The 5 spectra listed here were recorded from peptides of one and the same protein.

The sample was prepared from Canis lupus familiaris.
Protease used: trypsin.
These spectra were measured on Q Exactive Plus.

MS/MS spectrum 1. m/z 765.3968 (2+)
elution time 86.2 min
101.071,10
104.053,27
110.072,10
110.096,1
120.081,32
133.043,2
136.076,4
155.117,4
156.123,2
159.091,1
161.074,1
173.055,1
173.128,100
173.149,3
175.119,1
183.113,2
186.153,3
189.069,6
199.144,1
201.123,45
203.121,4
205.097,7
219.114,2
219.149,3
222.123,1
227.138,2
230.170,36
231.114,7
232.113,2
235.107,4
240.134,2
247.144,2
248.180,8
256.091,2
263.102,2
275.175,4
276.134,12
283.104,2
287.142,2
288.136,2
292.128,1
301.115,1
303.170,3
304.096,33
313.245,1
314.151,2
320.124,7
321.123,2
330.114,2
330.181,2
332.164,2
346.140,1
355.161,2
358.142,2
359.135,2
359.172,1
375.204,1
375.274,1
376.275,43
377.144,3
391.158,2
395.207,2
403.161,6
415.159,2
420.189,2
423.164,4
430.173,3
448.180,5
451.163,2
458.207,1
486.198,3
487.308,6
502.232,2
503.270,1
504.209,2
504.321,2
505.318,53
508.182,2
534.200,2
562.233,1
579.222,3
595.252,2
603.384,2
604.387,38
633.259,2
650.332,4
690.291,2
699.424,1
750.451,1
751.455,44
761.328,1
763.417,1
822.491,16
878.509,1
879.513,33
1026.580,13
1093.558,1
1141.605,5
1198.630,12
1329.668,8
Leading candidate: TVMGDFGAFVEK(+229.16)
Confidence: very high, 99%
Lower-ranked matches: -
Interpreted peaks: 104.053 imm. M | 120.081 imm. F | 161.074 internal MG-CO | 173.055 internal GD | 173.128 a2 | 183.113 b2-H2O | 189.069 internal MG | 201.123 b2 | 203.121 internal VM-CO | 205.097 internal FG | 219.114 internal AF | 219.149 internal FV-CO | 230.170 whole tag | 231.114 internal VM | 235.107 internal DF-CO | 247.144 internal FV | 263.102 internal DF | 276.134 internal FGA | 288.136 internal VMG | 304.096 internal MGD | 314.151 b3-H2O | 320.124 internal GDF | 332.164 b3 | 375.204 internal GAFV | 376.275 y1 | 377.144 internal GDFG | 403.161 internal VMGD | 451.163 internal MGDF | 486.198 b5-H2O | 487.308 y2-H2O | 504.209 b5 | 505.318 y2 | 604.387 y3 | 690.291 b7-H2O | 751.455 y4 | 761.328 b8-H2O | 822.491 y5 | 879.513 y6 | 1026.580 y7 | 1141.605 y8 | 1198.630 y9 | 1329.668 y10

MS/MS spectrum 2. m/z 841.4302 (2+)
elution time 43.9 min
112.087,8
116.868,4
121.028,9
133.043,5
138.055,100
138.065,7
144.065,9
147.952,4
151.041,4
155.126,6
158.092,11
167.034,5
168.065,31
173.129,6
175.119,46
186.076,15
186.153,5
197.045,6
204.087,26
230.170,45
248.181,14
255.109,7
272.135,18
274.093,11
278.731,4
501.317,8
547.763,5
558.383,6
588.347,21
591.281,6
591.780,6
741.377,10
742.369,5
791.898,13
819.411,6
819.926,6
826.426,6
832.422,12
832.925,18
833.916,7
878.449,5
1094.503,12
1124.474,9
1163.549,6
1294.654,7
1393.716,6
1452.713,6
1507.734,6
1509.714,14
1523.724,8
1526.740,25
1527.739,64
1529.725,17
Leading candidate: VTK(+229.16)C(+57.02)C(+57.02)SESLVNR
Confidence: very high, 99%
Lower-ranked matches: -
Interpreted peaks: 112.087 imm. R-NH3 | 133.043 imm. C(cam) | 158.092 y1-NH3 | 173.129 a2 | 175.119 y1 | 230.170 whole tag | 272.135 y2-NH3 | 501.317 y4 | 547.763 b7 2+ | 558.383 b3 | 588.347 y5 | 591.281 b8 2+ | 591.780 b8 2+ iso1 | 741.377 y10 2+ | 791.898 y11 2+ | 832.422 prec-H2O 2+ | 832.925 prec-NH3 2+ | 878.449 b5 | 1094.503 b7 | 1124.474 y9 | 1163.549 b8-H2O | 1294.654 b9 | 1393.716 b10 | 1507.734 b11

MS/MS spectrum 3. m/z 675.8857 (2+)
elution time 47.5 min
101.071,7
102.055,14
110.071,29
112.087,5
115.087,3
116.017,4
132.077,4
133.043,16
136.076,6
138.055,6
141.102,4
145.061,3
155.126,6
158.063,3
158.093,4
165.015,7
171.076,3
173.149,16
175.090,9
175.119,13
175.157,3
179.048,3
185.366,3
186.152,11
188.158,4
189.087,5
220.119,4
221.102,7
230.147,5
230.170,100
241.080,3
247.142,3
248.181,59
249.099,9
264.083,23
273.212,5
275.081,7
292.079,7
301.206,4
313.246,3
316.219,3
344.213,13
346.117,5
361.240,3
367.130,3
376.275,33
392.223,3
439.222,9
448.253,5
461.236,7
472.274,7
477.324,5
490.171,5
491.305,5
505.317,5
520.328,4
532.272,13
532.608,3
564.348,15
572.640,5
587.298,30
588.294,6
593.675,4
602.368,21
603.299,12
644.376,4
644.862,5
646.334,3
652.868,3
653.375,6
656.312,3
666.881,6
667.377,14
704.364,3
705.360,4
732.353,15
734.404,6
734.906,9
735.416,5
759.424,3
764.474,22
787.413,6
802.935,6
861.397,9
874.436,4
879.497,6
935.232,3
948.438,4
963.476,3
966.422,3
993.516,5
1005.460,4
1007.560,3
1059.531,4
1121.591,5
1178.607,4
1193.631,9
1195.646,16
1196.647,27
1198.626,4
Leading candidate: (+229.16)-NQDSISTK(+229.16)
Confidence: very high, 98%
Lower-ranked matches: -
Interpreted peaks: 101.071 imm. Q | 230.170 whole tag | 316.219 a1 | 344.213 b1 | 376.275 y1 | 472.274 b2 | 477.324 y2 | 564.348 y3 | 587.298 b3 | 656.312 b4-H2O | 666.881 prec-H2O 2+ | 667.377 prec-NH3 2+ | 759.424 a5 | 764.474 y5 | 787.413 b5 | 874.436 b6 | 879.497 y6 | 1007.560 y7

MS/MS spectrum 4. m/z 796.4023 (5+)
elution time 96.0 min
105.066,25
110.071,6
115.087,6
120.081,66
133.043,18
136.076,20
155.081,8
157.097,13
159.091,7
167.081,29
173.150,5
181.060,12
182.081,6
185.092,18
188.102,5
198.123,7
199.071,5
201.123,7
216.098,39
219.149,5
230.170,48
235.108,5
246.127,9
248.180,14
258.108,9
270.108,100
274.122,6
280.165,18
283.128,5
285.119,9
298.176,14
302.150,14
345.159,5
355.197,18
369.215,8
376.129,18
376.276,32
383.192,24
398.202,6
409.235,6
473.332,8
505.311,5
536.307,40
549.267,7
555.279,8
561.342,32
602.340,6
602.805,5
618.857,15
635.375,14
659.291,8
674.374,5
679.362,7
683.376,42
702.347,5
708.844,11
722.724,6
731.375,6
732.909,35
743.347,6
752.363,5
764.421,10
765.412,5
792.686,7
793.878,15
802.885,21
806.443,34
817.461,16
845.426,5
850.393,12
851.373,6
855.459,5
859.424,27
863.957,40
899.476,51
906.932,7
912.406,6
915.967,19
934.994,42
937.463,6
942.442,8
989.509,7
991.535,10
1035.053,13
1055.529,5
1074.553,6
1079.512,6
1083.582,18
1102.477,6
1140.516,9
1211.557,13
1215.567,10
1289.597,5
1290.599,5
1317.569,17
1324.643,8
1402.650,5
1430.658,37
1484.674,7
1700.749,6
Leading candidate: SQC(+57.02)LAEVERDELPGDLPSLAADFVEDK(+229.16)EVC(+57.02)K(+229.16)
Confidence: very high, 99%
Lower-ranked matches: -
Interpreted peaks: 120.081 imm. F | 133.043 imm. C(cam) | 155.081 internal PG | 157.097 internal PS-CO | 167.081 internal PS-H2O | 185.092 internal PS | 188.102 a2 | 199.071 b2-NH3 | 201.123 internal SL | 216.098 b2 | 230.170 whole tag | 246.127 internal C(+57.02)L-CO | 258.108 internal AAD | 270.108 internal PGD | 274.122 internal C(+57.02)L | 280.165 internal LPS-H2O | 298.176 internal LPS | 345.159 internal C(+57.02)LA | 369.215 internal PSLA | 376.129 b3 | 376.276 y1 | 383.192 internal LPGD | 536.307 y2 | 555.279 internal PSLAAD | 561.342 y5 2+ | 618.857 y6 2+ | 635.375 y3 | 659.291 b11 2+ | 674.374 y7-H2O 2+ | 683.376 y7 2+ | 722.724 y15 3+ | 731.375 internal EDK(+229.16)E | 732.909 y8 2+ | 764.421 y4 | 806.443 y9 2+ | 850.393 b15 2+ | 863.957 y10 2+ | 899.476 y11 2+ | 906.932 b16 2+ | 934.994 y12 2+ | 991.535 y13 2+ | 1035.053 y14 2+ | 1083.582 y15 2+ | 1317.569 b11 | 1430.658 b12

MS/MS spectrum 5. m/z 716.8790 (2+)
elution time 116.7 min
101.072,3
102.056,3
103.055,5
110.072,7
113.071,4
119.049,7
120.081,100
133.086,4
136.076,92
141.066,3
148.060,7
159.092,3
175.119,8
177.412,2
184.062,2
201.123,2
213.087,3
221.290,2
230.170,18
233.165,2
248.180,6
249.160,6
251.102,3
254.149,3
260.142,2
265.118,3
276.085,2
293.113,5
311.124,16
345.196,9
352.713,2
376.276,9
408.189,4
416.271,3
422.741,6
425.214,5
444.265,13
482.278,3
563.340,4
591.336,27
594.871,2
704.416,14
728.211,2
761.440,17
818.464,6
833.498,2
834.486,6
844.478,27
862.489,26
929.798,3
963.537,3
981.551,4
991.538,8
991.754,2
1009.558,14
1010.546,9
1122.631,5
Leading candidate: (+229.16)-DVFLGTFLYE
Confidence: very high, 99%
Lower-ranked matches: -
Interpreted peaks: 102.056 imm. E | 120.081 imm. F | 136.076 imm. Y | 148.060 y1 | 230.170 whole tag | 293.113 y2-H2O | 311.124 y2 | 345.196 b1 | 416.271 a2 | 444.265 b2 | 563.340 a3 | 591.336 b3 | 704.416 b4 | 761.440 b5 | 844.478 b6-H2O | 862.489 b6 | 991.538 b7-H2O | 1009.558 b7 | 1122.631 b8

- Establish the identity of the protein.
  Albumin (ALB, P49822).

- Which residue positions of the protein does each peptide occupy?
  NQDSISTK (291-298), SQCLAEVERDELPGDLPSLAADFVEDKEVCK (311-341), DVFLGTFLYE (348-357), VTKCCSESLVNR (497-508), TVMGDFGAFVEK (570-581).

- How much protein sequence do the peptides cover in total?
  The peptides include 73 of the 608 residues of the protein (12%).